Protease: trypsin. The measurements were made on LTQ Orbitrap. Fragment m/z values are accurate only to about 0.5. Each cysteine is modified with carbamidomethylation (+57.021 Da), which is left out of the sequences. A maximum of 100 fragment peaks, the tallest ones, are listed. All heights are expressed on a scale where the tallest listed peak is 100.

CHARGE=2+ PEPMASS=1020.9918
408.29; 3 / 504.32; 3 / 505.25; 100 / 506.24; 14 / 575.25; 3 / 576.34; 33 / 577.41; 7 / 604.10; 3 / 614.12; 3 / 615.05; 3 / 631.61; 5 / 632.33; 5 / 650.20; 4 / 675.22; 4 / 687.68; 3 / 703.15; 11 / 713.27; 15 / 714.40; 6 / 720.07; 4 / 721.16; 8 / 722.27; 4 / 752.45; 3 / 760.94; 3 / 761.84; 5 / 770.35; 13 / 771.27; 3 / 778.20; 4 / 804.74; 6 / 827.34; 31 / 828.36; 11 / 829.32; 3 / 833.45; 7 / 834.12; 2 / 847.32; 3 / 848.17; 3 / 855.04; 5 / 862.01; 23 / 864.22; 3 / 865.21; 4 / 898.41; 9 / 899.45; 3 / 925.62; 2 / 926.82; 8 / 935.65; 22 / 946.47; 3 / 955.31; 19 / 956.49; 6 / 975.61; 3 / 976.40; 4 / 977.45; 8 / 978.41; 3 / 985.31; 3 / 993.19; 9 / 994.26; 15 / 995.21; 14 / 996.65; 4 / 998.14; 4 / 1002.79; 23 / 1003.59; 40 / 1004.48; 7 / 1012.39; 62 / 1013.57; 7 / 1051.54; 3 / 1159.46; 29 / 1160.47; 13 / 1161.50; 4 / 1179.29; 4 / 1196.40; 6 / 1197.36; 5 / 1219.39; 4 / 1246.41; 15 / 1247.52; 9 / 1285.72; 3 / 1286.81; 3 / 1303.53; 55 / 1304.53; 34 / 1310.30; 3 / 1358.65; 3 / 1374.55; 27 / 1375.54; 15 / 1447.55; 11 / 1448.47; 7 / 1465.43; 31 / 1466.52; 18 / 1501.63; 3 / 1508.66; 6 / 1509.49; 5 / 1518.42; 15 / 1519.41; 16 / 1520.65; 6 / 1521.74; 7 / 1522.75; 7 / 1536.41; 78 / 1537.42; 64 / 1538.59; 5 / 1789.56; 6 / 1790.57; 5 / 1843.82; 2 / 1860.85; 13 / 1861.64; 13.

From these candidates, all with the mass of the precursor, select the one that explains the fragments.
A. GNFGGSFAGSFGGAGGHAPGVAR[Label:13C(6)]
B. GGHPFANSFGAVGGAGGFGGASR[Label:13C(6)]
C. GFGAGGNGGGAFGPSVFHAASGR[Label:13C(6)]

A fits best. Totals of matched b and y ions: 24 for A, 7 for B and 4 for C.

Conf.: 99%
Ion assignments: y5 505.25; y5 isotope 506.24; y6 576.34; y6 isotope 577.41; b7-NH3 650.20; y16²⁺ 687.68; y7 713.27; y7 isotope 714.40; b8-NH3 721.16; b8-NH3 isotope 722.27; y8 770.35; y8 isotope 771.27; b9-NH3 778.20; y18²⁺ 804.74; y9 827.34; y9 isotope 828.36; y19²⁺ 833.45; y20²⁺ 862.01; b10-H2O 864.22; b10-NH3 865.21; y10 898.41; y10 isotope 899.45; y21²⁺ 935.65; y11 955.31; y11 isotope 956.49; y12 1012.39; y12 isotope 1013.57; y13 1159.46; y13 isotope 1160.47; b14-H2O 1196.40; y14 1246.41; y14 isotope 1247.52; y15 1303.53; y15 isotope 1304.53; y16 1374.55; y16 isotope 1375.54; b17-H2O 1447.55; b17 1465.43; b17 isotope 1466.52; b18-H2O 1518.42; b18-H2O isotope 1519.41; y17 1521.74; y17 isotope 1522.75; b18 1536.41; b18 isotope 1537.42; b21 1789.56; b21 isotope 1790.57; b22 1860.85